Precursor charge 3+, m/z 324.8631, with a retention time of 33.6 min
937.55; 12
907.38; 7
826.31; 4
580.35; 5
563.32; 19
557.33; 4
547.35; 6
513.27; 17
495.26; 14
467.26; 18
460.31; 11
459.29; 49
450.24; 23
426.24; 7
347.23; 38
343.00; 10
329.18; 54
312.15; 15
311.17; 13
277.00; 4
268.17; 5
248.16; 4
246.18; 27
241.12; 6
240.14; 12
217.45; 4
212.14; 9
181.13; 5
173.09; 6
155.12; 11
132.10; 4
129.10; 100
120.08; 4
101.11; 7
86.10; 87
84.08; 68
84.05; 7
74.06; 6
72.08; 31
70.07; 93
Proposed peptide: KEAPSLTKV
Conf.: 0.99
Runners-up: n/a
Mods: none
Monoisotopic mass: 971.5651 Da
Bond coverage: 5 of 8
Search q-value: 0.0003
Precursor neutral mass: 971.567 Da
Assigned peaks:
937.55; 12 ?
907.38; 7 ?
826.31; 4 ?
580.35; 5 ?
563.32; 19 ?
557.33; 4 ?
547.35; 6 y5
513.27; 17 b5
495.26; 14 b5-H2O
467.26; 18 ?
460.31; 11 y4
459.29; 49 ?
450.24; 23 ?
426.24; 7 b4
347.23; 38 y3
343.00; 10 ?
329.18; 54 b3
312.15; 15 b3-NH3
311.17; 13 b3-H2O
277.00; 4 ?
268.17; 5 ?
248.16; 4 ?
246.18; 27 y2
241.12; 6 b2-NH3
240.14; 12 b2-H2O
217.45; 4 ?
212.14; 9 ?
181.13; 5 ?
173.09; 6 ?
155.12; 11 ?
132.10; 4 ?
129.10; 100 ?
120.08; 4 ?
101.11; 7 a1
86.10; 87 imm. L/I
84.08; 68 imm. K-NH3
84.05; 7 imm. E-H2O
74.06; 6 imm. T
72.08; 31 imm. V
70.07; 93 imm. P

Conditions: Organism: Homo sapiens. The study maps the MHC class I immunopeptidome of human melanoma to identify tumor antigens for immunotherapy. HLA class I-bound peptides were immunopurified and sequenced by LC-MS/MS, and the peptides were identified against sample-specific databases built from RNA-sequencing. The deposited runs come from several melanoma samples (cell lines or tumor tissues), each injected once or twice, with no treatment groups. Recorded for this sample: extract: MHC class I immunoprecipitated peptides. The peptides were not produced by a protease digestion step. The data come from orbitrap.